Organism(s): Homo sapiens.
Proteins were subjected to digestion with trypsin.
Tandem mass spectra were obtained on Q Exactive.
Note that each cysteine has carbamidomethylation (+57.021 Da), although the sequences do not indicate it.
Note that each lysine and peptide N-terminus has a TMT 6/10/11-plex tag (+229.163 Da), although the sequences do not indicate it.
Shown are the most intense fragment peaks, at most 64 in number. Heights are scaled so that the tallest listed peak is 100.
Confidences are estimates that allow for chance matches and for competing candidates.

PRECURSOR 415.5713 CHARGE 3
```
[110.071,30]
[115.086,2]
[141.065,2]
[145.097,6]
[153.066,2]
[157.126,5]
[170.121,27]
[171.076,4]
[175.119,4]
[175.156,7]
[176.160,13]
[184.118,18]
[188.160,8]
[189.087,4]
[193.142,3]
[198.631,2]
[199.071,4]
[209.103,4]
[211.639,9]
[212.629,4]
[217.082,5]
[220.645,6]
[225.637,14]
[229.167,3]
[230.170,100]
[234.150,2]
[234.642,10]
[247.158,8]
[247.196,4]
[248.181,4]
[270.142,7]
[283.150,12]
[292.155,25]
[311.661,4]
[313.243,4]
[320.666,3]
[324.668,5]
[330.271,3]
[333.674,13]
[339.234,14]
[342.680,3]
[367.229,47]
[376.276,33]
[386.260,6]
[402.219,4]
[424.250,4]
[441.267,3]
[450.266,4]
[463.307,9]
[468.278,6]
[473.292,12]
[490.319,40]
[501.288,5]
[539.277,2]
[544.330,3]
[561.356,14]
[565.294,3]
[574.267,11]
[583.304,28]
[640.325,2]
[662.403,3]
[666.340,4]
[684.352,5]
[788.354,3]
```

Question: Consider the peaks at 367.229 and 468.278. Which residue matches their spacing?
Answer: The gap equals 101.049 and corresponds to threonine (T), which has a residue mass of 101.048.

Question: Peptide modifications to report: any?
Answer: Negative.

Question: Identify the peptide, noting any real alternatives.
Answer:
* HTDTANK (prob. 0.99)

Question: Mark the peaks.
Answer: 230.170: intact tag, 367.229: b1+, 490.319: y2+, 376.276: y1+, 110.071: imm(H), 583.304: b3+, 292.155: b3++, 184.118: b1++, 225.637: b2-H2O++, 339.234: a1+, 561.356: y3+, 333.674: b4-H2O++, 473.292: y2-NH3+, 283.150: b3-H2O++, 234.642: b2++, 468.278: b2+, 217.082: internal TD, 684.352: b4+, 199.071: internal TD-H2O, 450.266: b2-H2O+, 666.340: b4-H2O+, 189.087: internal TD-CO, 662.403: y4+, 544.330: y3-NH3+, 342.680: b4++, 565.294: b3-H2O+

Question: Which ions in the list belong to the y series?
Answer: y1, y2, y3 and y4.

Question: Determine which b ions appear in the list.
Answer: b1, b2, b3 and b4.

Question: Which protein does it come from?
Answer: Zinc finger C3H1 domain-containing protein (ZFC3H1, O60293), residues 1060 to 1066.